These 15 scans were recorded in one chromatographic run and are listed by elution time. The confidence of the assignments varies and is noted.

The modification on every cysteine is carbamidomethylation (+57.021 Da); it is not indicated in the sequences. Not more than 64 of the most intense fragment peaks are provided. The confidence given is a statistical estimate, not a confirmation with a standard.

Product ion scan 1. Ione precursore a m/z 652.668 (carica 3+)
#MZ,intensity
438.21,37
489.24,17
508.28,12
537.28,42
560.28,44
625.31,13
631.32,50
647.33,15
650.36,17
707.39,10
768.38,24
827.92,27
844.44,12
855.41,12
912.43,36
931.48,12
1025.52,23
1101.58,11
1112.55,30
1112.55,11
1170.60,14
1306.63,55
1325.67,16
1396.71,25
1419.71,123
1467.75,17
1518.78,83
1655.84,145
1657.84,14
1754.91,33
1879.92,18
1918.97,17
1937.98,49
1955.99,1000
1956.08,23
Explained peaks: no assignments
Shortlist: no peptide assigned

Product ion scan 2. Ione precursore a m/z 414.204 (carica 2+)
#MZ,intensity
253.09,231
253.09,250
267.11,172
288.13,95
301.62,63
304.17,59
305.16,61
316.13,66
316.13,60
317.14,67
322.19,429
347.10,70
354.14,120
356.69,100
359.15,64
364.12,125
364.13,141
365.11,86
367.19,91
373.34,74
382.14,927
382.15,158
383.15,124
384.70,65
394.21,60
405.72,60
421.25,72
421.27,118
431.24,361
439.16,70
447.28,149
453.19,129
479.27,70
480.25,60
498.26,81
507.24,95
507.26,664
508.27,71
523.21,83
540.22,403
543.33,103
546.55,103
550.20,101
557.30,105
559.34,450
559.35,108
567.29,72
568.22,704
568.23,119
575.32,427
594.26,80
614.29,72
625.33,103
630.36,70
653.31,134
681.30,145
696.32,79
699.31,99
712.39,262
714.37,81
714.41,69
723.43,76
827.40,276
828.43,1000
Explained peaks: no assignments
Shortlist: no reliable match

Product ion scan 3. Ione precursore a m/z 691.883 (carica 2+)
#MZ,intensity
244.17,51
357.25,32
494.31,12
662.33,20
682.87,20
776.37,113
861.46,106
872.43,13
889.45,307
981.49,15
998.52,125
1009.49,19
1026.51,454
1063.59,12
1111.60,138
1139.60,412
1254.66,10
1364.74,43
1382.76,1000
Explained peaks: no assignments
Shortlist: unidentified

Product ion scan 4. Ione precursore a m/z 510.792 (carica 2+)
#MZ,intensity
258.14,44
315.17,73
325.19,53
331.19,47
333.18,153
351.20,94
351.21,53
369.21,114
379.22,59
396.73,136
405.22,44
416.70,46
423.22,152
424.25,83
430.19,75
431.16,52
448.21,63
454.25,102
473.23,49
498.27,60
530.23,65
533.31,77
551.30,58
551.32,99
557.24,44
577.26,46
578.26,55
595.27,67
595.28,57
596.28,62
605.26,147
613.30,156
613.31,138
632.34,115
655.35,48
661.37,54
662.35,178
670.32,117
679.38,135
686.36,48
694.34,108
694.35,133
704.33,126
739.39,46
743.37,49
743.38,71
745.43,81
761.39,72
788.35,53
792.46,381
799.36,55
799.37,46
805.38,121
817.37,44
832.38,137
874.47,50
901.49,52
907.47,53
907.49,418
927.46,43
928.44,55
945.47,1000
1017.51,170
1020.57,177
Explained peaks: y2-H2O (258.14), y5-H2O^2 (331.19), y6^2 (396.73), y3 (423.22), y7^2 (454.25), y4-H2O (533.31), y4 (551.32), y5-H2O (661.37), y5-NH3 (662.35), y5 (679.38), b6 (745.43), y6 (792.46), b7 (874.47), y7 (907.49), parent (1020.57)
Shortlist:
1) LDLQKFEK - 99%

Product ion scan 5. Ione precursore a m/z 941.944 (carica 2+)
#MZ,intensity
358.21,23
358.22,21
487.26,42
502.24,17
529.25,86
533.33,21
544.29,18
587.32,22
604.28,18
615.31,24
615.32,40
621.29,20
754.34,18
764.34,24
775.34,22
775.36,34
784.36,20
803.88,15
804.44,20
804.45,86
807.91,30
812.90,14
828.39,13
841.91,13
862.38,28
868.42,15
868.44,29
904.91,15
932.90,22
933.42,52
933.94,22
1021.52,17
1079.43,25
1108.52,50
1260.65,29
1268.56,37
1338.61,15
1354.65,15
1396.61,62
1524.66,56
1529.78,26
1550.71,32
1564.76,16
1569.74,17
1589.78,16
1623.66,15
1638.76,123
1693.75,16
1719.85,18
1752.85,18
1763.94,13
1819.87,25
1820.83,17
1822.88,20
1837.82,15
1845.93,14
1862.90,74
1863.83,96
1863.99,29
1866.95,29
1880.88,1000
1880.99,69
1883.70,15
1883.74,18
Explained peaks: no assignments
Shortlist: no confident match

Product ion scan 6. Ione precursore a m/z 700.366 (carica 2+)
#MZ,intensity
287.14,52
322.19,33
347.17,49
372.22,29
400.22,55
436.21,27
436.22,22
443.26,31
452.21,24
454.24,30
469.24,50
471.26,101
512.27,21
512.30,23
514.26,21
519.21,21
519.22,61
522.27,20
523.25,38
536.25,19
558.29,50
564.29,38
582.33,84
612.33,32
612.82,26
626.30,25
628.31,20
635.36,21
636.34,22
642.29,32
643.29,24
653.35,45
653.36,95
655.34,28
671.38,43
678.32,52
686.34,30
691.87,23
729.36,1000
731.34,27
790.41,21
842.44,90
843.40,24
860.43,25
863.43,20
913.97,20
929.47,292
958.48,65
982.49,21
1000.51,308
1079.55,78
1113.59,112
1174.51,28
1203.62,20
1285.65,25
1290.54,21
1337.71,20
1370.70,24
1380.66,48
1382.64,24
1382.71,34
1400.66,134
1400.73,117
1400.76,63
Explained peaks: no assignments
Shortlist: unknown

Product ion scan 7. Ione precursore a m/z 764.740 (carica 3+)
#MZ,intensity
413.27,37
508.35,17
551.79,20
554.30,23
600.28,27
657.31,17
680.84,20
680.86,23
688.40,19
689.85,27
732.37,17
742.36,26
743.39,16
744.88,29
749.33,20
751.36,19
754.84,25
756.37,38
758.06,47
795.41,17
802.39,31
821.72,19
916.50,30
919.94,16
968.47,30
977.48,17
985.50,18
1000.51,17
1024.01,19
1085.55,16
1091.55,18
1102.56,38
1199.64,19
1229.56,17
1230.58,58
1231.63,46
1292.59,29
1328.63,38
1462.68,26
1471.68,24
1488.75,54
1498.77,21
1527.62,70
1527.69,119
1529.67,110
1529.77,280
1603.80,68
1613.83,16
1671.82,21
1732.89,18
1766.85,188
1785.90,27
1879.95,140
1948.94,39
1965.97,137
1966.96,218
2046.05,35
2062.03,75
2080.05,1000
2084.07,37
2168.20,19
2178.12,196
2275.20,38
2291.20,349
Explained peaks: no assignments
Shortlist: unassigned

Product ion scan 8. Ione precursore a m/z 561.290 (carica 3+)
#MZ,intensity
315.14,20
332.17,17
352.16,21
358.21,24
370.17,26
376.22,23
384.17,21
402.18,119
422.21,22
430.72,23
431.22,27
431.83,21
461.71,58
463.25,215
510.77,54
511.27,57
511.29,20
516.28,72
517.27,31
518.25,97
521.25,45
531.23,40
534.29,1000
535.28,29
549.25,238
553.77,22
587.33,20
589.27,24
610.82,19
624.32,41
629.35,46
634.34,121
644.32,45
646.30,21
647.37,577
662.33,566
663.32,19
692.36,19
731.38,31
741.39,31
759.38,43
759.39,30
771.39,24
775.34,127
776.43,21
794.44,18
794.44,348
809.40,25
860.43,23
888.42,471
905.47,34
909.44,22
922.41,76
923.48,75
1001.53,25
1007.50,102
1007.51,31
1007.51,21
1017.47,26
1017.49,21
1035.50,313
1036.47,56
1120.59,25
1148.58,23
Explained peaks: no assignments
Shortlist: no peptide assigned

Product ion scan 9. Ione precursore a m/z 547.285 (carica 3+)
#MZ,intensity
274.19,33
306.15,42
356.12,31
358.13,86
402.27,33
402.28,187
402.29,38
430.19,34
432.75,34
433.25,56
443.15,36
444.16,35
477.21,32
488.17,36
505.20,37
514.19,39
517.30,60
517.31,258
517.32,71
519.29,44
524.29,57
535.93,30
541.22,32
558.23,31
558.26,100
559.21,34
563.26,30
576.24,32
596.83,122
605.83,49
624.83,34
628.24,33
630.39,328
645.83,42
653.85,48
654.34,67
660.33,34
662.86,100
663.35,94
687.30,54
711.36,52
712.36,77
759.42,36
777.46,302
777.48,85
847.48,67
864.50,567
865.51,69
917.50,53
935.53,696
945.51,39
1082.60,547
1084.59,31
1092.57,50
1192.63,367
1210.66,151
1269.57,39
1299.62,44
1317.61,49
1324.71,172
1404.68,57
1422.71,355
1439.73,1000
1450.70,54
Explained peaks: no assignments
Shortlist: no reliable match

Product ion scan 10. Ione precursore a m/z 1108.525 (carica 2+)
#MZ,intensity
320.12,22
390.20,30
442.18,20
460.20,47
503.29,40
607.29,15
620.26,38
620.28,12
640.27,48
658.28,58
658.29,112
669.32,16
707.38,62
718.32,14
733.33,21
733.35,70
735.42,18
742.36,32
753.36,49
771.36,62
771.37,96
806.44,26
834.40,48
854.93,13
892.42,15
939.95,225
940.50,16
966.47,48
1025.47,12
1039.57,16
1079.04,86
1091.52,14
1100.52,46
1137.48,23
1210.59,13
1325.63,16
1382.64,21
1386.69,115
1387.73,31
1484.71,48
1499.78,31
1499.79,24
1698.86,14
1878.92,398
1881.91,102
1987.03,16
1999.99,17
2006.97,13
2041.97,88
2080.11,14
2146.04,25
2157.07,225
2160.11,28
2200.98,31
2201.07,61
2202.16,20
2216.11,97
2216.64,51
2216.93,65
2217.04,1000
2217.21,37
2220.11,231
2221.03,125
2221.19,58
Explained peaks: no assignments
Shortlist: unknown
Some peaks fit a peptide that may have been co-isolated: SSYPGQITGNMICVGFLEGGK [z=2] - y7 (707.38), b7 (733.35), y8 (806.44), b8 (834.40), y9 (966.47), y11 (1210.59)

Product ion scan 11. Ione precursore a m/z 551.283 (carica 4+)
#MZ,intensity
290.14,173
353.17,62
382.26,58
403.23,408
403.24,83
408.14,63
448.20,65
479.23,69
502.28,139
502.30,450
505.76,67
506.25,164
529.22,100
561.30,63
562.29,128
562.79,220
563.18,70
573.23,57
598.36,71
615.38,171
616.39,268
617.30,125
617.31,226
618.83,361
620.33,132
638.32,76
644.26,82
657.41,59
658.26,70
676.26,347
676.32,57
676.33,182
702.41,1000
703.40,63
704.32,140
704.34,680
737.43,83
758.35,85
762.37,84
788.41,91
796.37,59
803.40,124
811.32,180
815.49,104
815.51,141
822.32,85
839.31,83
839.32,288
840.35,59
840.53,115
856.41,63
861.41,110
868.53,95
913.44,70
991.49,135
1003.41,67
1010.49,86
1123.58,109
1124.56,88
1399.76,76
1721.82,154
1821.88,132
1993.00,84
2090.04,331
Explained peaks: no assignments
Shortlist: no reliable match

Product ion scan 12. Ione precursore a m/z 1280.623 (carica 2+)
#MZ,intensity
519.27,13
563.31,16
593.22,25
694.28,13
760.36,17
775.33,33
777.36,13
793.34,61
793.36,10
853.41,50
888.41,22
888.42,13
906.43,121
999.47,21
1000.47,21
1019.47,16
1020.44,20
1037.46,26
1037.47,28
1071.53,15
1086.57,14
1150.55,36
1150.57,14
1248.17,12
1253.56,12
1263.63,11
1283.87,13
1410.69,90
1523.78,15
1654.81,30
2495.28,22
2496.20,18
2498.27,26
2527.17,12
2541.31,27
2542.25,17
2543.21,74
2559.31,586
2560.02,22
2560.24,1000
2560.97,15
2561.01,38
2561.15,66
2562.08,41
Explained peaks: y5 (519.27), b5 (593.22), b6 (694.28), b7-H2O (775.33), b7 (793.34), y8 (853.41), b8-H2O (888.41), b8 (906.43), y9 (1000.47), b9-H2O (1019.47), b9-NH3 (1020.44), b9 (1037.47), y10 (1071.53), b10 (1150.55), y12-H2O (1263.63), y13 (1410.69), y14 (1523.78), y15 (1654.81), parent (2560.24)
Shortlist:
1) M(ox)QTTDTVLMIEPIAFGYNAETAK - 90%

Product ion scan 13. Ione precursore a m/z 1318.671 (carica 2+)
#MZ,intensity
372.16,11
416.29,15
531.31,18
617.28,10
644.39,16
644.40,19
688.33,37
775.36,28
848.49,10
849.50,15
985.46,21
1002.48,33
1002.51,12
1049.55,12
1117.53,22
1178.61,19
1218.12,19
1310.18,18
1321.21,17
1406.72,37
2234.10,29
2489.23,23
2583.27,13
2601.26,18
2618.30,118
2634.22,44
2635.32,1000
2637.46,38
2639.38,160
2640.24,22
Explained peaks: no assignments
Shortlist: unknown
Some peaks fit a peptide that may have been co-isolated: SNISTNASNLNLDLENSGFLDAVVK [z=2] - y4 (416.29), y5 (531.31), y6 (644.40), b7 (688.33), b8 (775.36), y8 (848.49), b10 (1002.48), y11 (1178.61), y13 (1406.72), b24 (2489.23)

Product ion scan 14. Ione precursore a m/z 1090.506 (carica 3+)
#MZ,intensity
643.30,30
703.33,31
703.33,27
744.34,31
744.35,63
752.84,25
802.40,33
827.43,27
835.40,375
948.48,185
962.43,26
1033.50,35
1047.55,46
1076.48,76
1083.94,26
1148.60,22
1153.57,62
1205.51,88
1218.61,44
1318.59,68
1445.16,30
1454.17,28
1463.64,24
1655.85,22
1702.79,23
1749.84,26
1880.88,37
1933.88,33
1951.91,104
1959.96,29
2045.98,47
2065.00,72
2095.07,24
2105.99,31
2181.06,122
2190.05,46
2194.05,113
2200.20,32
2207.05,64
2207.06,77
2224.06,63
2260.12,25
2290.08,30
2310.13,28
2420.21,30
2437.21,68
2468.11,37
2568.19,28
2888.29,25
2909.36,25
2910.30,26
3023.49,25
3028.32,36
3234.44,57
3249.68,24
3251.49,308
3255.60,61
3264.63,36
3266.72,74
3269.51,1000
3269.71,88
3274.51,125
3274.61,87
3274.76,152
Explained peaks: y6 (703.33), y7 (802.40), y8 (962.43), y9 (1076.48), y10 (1205.51), y11 (1318.59), y25-NH3^2 (1445.16), b16 (1880.88), b17 (1951.91), b18 (2065.00), b19 (2194.05), b20-H2O (2290.08), b21 (2468.11), y25-H2O (2888.29), parent (3269.51)
Shortlist:
1) YSIPFFMHPVSEMSLNALENCVDENTPK - 90%

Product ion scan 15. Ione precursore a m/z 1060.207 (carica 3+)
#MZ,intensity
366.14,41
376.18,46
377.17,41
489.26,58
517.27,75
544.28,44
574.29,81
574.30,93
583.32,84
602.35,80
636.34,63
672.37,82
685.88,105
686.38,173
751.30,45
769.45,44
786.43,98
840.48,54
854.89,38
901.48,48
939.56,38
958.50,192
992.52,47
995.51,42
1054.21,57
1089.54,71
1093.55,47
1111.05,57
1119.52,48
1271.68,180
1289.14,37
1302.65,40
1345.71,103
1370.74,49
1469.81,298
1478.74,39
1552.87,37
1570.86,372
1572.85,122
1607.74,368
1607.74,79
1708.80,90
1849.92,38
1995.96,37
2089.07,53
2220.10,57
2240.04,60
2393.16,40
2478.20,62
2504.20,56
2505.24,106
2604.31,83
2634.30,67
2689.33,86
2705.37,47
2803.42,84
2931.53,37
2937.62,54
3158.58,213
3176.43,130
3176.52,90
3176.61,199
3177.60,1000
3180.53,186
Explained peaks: y4 (517.27), y5 (574.29), b11^2 (636.34), b12^2 (685.88), b12^2 M+1 (686.38), y15^2 (854.89), y8 (901.48), y9 (958.50), y10 (1089.54), b11 (1271.68), b23^2 (1302.65), b12 (1370.74), b13 (1469.81), b14-H2O (1552.87), b14 (1570.86), y14 (1607.74), y15 (1708.80), b18 (2089.07), b19 (2220.10), b22 (2505.24), b23 (2604.31), parent (3177.60)
Shortlist:
1) AVIM(ox)EPIMKLEVVTPEEYMGDIVGDLNR picked at isotope +1 - 90%

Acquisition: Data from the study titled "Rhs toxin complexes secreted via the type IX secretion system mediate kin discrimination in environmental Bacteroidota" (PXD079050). Material from Chryseobacterium nematophagum was analysed. Conditions of this sample: material: culture supernatant (secreted proteins); time: overnight culture; extract: TCA precipitation. The digesting enzyme was trypsin. Acquisition instrument: timsTOF HT.